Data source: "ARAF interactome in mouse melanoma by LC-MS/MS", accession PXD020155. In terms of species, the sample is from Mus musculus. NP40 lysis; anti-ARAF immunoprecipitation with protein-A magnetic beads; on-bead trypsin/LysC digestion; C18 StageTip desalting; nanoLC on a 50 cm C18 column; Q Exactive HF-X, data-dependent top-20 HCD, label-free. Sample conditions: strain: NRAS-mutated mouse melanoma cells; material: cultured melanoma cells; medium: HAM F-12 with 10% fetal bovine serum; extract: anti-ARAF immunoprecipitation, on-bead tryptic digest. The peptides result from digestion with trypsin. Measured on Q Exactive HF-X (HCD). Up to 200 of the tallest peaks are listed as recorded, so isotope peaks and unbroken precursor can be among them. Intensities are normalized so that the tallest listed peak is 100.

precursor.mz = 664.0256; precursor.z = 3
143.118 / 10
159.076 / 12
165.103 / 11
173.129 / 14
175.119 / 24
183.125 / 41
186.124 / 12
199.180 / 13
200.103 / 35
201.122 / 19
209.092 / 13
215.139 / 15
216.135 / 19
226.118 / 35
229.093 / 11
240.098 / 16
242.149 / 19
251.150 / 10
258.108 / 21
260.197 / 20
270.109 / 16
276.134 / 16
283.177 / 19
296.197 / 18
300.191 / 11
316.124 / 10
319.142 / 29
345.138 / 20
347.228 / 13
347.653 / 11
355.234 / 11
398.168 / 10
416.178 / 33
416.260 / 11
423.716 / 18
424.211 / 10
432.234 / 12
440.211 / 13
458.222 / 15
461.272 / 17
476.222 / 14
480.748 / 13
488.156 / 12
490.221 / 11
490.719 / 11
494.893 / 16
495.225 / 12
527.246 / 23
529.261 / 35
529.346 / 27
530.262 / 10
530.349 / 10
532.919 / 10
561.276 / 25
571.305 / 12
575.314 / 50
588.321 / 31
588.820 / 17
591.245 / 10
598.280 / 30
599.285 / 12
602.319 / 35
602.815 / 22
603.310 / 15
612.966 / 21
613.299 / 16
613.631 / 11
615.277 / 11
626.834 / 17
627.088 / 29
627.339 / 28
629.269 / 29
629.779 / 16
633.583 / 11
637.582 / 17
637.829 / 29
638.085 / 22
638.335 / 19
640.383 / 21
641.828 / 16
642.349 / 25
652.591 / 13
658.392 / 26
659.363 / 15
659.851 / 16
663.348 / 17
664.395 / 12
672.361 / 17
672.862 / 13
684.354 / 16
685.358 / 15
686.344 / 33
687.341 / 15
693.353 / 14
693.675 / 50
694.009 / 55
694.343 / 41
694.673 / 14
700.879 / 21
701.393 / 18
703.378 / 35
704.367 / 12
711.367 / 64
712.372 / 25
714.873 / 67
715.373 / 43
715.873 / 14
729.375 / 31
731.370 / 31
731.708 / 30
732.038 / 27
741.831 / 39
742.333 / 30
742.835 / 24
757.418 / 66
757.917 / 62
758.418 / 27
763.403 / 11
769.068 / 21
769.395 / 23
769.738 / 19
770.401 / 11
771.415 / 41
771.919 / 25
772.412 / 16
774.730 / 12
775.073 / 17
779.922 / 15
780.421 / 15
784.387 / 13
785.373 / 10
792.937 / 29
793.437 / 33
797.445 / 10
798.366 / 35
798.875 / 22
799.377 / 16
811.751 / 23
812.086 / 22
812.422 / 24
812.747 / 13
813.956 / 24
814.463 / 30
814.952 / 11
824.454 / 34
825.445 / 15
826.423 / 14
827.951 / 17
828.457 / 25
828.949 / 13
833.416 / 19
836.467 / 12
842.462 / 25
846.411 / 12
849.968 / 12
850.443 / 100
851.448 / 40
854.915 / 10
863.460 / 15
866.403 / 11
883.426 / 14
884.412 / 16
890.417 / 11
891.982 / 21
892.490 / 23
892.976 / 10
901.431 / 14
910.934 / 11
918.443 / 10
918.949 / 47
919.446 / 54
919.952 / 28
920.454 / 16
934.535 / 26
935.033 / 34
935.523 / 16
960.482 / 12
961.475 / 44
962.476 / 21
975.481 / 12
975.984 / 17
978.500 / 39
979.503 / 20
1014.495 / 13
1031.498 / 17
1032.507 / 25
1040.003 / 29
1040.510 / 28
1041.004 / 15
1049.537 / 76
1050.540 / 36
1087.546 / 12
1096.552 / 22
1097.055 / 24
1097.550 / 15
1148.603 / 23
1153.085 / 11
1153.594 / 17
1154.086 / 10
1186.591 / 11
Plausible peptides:
  ASEQILSLVAQFQNNSKL 99%
Elemental formula: C87H144N24O29; Error: +0.9 ppm; Share of listed intensity explained: 25%; Cleavages seen: 14 of 17; Order not shown by the fragments: A1-S2, E3-Q4, K17-L18
Labelled peaks: 850.443: y7, 1049.537: y9, 711.367: b7-H2O, 575.314: y5, 961.475: y8-NH3, 851.448: y7 isotope, 978.500: y8, 1050.540: y9 isotope, 703.378: y6, 529.261: b5, 824.454: b8-H2O, 686.344: y6-NH3, 416.178: b4, 729.375: b7, 814.463: a8, 642.349: b6, 842.462: b8, 712.372: b7-H2O isotope, 1032.507: y9-NH3, 1148.603: y10, 962.476: y8-NH3 isotope, 260.197: y2, 345.138: SEQ internal, 979.503: y8 isotope, 833.416: y7-NH3, 461.272: y4, 270.109: b3-H2O, 458.222: SEQI internal, 687.341: y6-NH3 isotope, 347.228: y3, 480.748: y8-H2O++, 159.076: b2, 960.482: y8-H2O, 355.234: QIL internal, 300.191: SLV internal, 530.262: b5 isotope, 316.124: NNS internal, 398.168: b4-H2O